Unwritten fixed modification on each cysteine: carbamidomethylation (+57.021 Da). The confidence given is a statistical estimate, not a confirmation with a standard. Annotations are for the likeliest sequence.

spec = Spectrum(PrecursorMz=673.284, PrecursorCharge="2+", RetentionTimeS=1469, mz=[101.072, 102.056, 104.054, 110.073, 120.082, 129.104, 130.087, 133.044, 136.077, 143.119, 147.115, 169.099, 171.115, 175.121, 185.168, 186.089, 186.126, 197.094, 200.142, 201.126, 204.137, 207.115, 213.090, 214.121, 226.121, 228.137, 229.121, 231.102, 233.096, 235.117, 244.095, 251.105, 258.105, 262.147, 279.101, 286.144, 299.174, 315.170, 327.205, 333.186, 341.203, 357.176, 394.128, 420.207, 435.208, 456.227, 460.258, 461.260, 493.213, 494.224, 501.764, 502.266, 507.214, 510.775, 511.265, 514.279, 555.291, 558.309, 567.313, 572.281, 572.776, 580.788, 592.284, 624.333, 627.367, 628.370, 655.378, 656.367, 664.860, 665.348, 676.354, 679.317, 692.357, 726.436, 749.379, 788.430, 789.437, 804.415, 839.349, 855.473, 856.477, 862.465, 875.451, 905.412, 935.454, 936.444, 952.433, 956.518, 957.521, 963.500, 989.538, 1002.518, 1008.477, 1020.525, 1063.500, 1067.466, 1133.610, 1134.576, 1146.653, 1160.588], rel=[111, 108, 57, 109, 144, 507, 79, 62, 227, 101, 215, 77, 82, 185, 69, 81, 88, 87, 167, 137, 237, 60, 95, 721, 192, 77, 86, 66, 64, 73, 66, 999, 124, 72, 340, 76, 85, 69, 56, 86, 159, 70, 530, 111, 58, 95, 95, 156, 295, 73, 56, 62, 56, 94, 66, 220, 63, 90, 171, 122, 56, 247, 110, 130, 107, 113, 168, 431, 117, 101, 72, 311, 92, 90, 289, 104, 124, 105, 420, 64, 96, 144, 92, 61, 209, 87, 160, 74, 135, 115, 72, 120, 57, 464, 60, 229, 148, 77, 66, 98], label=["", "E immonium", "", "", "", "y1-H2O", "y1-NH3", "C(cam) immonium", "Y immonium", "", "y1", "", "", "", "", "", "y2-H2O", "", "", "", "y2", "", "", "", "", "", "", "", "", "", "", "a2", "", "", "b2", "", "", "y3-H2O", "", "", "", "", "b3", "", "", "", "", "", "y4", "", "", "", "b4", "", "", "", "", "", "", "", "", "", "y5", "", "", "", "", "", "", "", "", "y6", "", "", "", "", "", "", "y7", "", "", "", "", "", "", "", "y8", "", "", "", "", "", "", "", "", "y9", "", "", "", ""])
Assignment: DYDLCSVCEGK
P(correct): 99%
Alternative assignments: none
Chemical formula: C54H84N14O22S2
Bond coverage: 8 of 10
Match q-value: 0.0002
Source protein: Sequestosome-1 (SQSTM1, Q13501)
Location: 147-157
Organism: Homo sapiens
Termini: one end was not made by the enzyme
Residues whose order the peaks leave open: D1-Y2, C8-E9

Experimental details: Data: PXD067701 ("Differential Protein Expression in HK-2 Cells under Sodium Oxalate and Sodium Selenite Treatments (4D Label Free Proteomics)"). The sample is from Homo sapiens. Digestion was done with trypsin. Instrument used: Q Exactive. Fragmentation used: HCD.